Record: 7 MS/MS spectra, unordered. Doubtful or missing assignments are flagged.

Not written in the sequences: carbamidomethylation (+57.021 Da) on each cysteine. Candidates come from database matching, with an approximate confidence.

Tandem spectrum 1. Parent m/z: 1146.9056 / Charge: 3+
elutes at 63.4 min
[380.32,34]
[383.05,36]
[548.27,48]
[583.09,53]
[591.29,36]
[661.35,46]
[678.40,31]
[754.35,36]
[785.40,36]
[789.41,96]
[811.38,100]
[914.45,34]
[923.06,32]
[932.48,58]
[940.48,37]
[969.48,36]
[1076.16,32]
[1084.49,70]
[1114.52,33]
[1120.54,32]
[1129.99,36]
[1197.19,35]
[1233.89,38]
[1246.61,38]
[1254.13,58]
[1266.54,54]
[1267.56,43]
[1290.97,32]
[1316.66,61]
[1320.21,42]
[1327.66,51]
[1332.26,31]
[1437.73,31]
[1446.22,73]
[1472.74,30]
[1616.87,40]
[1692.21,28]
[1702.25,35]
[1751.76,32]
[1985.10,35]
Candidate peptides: {"TIAQEEIFGPVMSVITYNNLDEAIEIANDTK": "60%"}
What each peak is: y(5) 548.27; y(6) 661.35; y(23)^2 1254.13; y(24)^2 1327.66; b(7) 785.40; b(8) 932.48; b(12) 1316.66; b(8)-18 914.45

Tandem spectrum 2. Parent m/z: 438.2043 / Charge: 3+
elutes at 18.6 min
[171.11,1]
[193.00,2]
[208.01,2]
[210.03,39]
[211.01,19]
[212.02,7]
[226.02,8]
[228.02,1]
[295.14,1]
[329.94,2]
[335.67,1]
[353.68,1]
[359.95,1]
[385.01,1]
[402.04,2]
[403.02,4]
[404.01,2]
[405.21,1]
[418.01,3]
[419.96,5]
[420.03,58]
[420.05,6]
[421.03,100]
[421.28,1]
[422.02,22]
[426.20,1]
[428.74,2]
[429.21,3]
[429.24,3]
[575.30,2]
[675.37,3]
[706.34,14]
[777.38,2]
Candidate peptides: {"IHYYEAMTER": "60%"}
What each peak is: y(3) 405.21; y(5)-18^2 295.14

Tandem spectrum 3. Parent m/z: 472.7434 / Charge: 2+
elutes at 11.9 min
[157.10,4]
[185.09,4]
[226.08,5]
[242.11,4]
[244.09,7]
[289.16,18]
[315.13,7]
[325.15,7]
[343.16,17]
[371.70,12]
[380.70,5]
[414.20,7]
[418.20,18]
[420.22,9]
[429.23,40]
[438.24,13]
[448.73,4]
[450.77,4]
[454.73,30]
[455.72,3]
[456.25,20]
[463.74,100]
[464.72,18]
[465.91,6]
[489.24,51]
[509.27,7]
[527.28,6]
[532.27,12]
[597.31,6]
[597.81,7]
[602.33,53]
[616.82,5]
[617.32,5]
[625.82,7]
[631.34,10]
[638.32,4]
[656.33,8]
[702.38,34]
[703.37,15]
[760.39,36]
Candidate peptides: {"SPGTLAENR": "99%"}
Mass error: -0.1 ppm; Organism: Staphylococcus aureus
What each peak is: y(2) 289.16; y(3) 418.20; y(4) 489.24; y(5) 602.33; y(6) 703.37; y(7) 760.39; y(7)^2 380.70; y(8)^2 429.23; b(2) 185.09; b(3) 242.11; b(4) 343.16; b(5) 456.25; b(6) 527.28; b(7) 656.33; y(7)-18^2 371.70; y(8)-18^2 420.22; b(4)-18 325.15; b(5)-18 438.24; b(6)-18 509.27; b(7)-18 638.32; a(2) 157.10; parent-18^2 463.74; internal EN-18 226.08; internal EN 244.09; internal AEN 315.13

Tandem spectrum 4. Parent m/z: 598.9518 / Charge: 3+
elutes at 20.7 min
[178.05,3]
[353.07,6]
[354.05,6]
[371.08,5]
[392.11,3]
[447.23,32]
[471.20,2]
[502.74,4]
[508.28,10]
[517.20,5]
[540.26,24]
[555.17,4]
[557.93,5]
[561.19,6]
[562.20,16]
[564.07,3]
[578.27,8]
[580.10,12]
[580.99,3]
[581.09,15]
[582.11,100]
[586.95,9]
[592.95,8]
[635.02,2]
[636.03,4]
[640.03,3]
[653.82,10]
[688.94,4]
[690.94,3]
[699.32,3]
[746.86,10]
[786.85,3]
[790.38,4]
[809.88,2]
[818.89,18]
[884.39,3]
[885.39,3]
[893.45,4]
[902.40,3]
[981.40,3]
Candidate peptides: {"GTGSWNLGEPPHEGTQK": "90%"}
Mass error: +0.2 ppm; Organism: Staphylococcus aureus
What each peak is: y(8) 893.45; y(8)^2 447.23; y(10)^2 540.26; y(12)^2 653.82; y(13)^2 746.86; y(14)^2 790.38; y(15)^2 818.89; b(9) 902.40; y(9)-18^2 502.74; y(15)-18^2 809.88; b(5)-18 471.20; b(7)-17 699.32; b(9)-18 884.39; parent-18^3 592.95; b(9)-18 iso1 885.39

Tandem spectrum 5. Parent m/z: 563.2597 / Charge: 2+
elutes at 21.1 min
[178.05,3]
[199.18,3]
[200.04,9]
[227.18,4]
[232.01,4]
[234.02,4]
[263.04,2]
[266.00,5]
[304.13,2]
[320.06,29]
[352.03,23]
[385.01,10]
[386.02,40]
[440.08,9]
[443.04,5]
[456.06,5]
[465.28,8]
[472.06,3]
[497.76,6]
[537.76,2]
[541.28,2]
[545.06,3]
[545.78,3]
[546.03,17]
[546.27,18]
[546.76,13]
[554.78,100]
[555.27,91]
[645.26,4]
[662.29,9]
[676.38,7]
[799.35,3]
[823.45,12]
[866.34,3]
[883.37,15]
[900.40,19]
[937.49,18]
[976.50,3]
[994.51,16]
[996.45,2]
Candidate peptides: {"GYGEYFPHR": "60%"}
What each peak is: -

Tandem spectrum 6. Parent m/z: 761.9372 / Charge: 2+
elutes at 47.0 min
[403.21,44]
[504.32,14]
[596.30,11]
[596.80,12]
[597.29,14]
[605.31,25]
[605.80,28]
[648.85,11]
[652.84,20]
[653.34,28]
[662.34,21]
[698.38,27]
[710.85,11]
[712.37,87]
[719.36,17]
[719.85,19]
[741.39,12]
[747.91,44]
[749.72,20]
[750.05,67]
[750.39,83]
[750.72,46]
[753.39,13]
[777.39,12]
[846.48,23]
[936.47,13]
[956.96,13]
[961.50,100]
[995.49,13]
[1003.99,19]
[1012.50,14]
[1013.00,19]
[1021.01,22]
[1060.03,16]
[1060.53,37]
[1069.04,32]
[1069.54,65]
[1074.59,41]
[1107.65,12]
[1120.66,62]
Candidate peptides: {"LILLGDGPELVPMR": "60%"}
What each peak is: y(3) 403.21; y(12)^2 648.85; b(11) 1120.66; y(9)-18 995.49

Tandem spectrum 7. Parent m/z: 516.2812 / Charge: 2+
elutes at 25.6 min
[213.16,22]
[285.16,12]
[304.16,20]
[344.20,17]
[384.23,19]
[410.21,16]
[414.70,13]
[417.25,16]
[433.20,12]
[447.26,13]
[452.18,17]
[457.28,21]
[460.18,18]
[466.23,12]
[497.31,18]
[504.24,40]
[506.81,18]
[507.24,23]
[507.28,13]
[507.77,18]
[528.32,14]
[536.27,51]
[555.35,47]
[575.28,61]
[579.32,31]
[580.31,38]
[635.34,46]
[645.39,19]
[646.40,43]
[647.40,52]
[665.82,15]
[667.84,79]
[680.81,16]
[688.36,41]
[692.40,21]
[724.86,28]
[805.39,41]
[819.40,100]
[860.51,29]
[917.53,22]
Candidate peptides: {"VLMIAAEER": "99%"}
Mass error: -0.3 ppm; Organism: Staphylococcus aureus
What each peak is: y(2) 304.16; y(3) 433.20; y(4) 504.24; y(5) 575.28; y(6) 688.36; y(7) 819.40; y(7)^2 410.21; b(2) 213.16; b(3) 344.20; b(4) 457.28; b(5) 528.32; parent-18^2 507.28; parent-17^2 507.77

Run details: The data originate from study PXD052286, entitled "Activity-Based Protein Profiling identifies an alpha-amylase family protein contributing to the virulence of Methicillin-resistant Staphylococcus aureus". The biological material was derived from Staphylococcus aureus. Recorded for this sample: strain: USA300 JE2; material: cells; medium: tryptic soy agar with 100 mM MgCl2; time: 24 h growth; extract: streptavidin enrichment of probe-labelled proteins. Enzyme: trypsin. The fragmentation method was CID, and the measurements were made on LTQ Orbitrap.